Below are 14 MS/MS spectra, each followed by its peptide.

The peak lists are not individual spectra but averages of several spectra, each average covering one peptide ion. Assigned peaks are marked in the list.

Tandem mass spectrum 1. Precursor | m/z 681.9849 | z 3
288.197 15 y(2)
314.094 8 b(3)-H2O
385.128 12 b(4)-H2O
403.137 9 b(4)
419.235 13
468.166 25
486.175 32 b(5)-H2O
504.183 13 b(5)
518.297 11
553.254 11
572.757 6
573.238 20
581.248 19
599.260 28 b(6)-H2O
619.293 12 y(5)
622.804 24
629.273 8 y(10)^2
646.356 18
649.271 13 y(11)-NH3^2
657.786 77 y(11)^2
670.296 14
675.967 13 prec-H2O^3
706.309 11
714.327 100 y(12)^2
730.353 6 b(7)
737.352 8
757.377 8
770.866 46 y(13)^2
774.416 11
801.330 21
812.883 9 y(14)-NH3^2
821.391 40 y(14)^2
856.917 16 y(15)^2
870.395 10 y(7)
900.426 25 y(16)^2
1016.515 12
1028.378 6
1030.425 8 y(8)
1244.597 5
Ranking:
1. EDSATILGNLC(+57.02)NHSEDIR (0.99)
Chemical formula: C82H134N26O33S | Cleavages seen: 11 of 17

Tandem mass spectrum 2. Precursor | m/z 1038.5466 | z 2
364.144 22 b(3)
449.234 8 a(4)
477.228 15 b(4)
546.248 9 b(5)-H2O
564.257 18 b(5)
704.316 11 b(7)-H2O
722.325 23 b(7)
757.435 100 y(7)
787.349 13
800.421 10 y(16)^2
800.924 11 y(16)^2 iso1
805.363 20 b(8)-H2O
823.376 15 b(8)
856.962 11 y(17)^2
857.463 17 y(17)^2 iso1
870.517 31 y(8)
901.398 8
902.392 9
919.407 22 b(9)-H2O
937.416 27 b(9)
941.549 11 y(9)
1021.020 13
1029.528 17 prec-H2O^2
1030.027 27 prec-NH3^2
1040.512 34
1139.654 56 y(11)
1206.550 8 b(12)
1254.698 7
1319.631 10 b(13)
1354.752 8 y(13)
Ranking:
1. EAYISGTTNPTALPAETVLK (0.90)
Chemical formula: C92H150N22O32 | Cleavages seen: 9 of 19

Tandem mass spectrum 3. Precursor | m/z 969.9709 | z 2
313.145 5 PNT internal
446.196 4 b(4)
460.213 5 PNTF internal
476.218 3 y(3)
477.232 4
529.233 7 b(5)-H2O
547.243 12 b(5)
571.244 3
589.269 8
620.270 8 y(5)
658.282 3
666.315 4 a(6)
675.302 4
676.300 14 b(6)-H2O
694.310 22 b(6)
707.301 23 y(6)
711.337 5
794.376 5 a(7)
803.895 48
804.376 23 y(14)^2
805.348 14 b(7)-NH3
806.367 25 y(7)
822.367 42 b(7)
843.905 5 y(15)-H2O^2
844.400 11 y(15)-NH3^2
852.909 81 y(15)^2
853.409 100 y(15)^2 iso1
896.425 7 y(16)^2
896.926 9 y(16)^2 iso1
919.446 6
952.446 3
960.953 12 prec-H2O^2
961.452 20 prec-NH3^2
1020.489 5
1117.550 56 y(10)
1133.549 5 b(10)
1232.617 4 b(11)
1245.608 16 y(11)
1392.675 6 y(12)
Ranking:
1. FSPNTFQPTIVSGSWDR (0.99)
Chemical formula: C88H127N23O27 | Cleavages seen: 11 of 16

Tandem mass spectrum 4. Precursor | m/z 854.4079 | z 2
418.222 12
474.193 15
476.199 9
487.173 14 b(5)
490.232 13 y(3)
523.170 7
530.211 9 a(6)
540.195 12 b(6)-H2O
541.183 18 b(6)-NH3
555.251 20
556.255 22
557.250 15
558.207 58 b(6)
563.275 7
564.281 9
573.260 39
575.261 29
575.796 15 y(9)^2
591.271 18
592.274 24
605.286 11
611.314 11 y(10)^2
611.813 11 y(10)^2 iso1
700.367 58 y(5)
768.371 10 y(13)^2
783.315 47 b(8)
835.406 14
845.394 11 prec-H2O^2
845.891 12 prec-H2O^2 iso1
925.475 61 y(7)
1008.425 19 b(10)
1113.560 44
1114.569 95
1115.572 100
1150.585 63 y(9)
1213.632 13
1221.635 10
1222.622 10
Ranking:
1. GDQGEAPQPQPLEWR (0.90)
Chemical formula: C74H110N22O25 | Cleavages seen: 6 of 14

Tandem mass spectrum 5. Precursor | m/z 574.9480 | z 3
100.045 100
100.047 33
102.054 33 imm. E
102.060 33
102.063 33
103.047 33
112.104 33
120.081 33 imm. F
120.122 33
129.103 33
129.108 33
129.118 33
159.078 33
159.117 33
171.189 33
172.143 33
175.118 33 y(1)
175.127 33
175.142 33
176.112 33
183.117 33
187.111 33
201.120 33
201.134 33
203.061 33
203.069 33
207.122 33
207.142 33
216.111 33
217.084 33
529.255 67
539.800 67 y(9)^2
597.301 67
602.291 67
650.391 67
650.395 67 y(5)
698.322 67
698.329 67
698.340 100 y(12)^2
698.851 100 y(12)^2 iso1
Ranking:
1. (+42.01)-GEVSDDNSNLSFLKR (0.90)
Chemical formula: C72H115N21O28 | Cleavages seen: 4 of 14

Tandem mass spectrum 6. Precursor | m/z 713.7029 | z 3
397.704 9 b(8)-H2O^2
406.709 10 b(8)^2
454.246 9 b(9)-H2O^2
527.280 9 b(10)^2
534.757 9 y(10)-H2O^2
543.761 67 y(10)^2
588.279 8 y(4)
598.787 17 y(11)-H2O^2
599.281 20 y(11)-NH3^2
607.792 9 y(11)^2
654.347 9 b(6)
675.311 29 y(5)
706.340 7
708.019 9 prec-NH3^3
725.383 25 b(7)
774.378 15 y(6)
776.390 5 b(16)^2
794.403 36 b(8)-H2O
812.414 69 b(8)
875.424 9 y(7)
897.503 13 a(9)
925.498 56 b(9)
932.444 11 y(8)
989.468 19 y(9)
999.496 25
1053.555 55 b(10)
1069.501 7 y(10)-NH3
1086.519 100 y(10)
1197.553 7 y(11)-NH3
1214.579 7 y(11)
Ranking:
1. EGRPTLASIQPGGTVSFEHR (0.99)
Chemical formula: C92H147N29O30 | Cleavages seen: 11 of 19

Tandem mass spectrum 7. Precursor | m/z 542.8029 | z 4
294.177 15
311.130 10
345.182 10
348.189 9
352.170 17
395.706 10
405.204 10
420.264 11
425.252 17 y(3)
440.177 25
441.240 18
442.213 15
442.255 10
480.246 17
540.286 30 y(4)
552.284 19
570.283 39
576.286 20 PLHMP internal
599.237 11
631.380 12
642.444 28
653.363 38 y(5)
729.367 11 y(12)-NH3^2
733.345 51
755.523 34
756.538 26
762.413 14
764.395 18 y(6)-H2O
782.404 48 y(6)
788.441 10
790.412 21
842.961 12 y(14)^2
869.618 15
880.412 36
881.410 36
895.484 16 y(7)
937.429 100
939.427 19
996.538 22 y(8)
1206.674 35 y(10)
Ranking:
1. EALAVPLHMPLTIELDLHR (0.90)
Chemical formula: C98H162N26O27S | Cleavages seen: 8 of 18

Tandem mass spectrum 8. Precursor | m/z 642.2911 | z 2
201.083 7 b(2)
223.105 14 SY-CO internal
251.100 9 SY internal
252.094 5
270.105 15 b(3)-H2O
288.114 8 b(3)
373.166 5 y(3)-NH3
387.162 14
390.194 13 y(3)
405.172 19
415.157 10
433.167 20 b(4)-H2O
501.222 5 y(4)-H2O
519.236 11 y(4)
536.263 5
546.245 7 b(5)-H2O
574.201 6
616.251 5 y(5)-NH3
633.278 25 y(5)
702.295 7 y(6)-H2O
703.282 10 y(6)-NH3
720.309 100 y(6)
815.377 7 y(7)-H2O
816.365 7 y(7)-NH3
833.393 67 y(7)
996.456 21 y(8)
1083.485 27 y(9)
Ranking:
1. EASYLSNENEK (0.99)
Chemical formula: C53H82N14O23 | Cleavages seen: 7 of 10

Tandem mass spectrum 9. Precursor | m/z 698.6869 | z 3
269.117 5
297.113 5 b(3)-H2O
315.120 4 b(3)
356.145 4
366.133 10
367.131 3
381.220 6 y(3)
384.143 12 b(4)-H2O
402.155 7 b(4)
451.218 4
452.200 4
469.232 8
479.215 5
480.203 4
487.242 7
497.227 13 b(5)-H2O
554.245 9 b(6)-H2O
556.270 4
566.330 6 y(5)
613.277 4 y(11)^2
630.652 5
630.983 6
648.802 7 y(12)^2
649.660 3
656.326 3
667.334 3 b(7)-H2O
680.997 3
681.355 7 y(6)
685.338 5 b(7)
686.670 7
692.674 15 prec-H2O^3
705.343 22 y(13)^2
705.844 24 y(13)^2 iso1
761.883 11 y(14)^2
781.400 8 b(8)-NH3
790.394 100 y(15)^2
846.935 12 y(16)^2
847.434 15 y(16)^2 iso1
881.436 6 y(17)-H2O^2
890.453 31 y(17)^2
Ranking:
1. EGQSIGIIADGEDKN(+0.98)GKPHK (0.99)
Chemical formula: C88H144N26O33 | Cleavages seen: 10 of 19

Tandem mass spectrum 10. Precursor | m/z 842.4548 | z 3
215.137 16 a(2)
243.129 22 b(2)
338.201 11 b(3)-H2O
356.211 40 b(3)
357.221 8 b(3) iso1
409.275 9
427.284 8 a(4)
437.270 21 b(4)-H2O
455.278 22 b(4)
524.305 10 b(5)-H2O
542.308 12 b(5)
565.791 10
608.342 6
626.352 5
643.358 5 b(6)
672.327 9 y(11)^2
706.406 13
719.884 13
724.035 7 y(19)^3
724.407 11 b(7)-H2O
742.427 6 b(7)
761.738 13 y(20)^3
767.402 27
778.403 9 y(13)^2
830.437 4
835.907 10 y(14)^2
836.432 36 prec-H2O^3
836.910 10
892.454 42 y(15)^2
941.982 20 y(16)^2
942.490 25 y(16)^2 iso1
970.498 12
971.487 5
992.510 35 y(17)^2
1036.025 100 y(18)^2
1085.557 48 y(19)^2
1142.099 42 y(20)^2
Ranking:
1. EILVSTVIDLVEDHQSKPEVFK (0.90)
Chemical formula: C114H185N27O37 | Cleavages seen: 9 of 21

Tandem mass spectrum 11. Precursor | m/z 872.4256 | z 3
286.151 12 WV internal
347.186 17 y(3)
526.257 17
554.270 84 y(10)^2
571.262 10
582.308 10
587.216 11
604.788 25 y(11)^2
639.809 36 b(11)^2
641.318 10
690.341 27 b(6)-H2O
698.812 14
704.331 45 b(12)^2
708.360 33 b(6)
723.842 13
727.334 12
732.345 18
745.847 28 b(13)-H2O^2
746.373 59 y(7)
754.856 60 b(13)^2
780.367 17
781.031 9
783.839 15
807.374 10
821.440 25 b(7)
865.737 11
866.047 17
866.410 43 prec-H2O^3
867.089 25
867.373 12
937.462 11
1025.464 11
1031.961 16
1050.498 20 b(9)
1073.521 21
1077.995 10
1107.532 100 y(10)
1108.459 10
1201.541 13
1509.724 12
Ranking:
1. ETHQIVIDNLDETPTYGGWVEAK (0.90)
Chemical formula: C116H175N29O40 | Cleavages seen: 8 of 22

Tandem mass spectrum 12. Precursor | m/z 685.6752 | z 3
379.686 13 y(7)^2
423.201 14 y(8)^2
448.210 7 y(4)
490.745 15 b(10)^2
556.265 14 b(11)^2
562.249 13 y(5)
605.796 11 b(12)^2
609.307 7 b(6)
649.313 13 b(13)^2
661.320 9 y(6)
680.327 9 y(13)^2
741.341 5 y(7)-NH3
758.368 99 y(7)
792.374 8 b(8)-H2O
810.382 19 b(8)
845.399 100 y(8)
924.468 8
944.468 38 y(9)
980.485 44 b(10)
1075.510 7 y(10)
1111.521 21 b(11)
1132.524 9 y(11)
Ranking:
1. GMHAVLSNLGMVSPVNSGER (0.99)
Chemical formula: C85H143N27O28S2 | Cleavages seen: 11 of 19

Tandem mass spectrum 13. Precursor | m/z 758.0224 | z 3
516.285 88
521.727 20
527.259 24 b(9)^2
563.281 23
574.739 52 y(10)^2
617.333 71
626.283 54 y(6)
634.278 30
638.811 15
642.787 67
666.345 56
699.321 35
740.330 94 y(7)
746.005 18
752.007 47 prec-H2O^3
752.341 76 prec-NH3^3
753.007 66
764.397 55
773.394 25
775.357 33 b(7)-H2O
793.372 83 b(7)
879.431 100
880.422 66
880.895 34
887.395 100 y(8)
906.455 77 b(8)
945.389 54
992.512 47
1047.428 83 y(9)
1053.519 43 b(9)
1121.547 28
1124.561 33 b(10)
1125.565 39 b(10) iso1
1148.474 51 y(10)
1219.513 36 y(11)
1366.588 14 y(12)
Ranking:
1. EEAVHNILFATC(+57.02)FNSFGGMK (0.90)
Chemical formula: C101H150N26O30S2 | Cleavages seen: 8 of 19

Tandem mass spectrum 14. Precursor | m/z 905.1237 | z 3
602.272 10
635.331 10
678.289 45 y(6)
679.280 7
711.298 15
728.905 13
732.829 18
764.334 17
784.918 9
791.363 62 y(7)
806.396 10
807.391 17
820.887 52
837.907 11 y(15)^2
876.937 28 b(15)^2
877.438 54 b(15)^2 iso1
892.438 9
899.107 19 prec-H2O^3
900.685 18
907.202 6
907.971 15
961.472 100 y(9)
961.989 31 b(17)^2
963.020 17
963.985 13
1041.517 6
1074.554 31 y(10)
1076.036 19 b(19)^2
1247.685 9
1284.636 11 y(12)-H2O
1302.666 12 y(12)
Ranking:
1. FNDADHLILKEDDIIGILDSDDVK (0.90)
Chemical formula: C119H189N29O43 | Cleavages seen: 7 of 23

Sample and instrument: The material is from Zea mays. Fragmented using CID.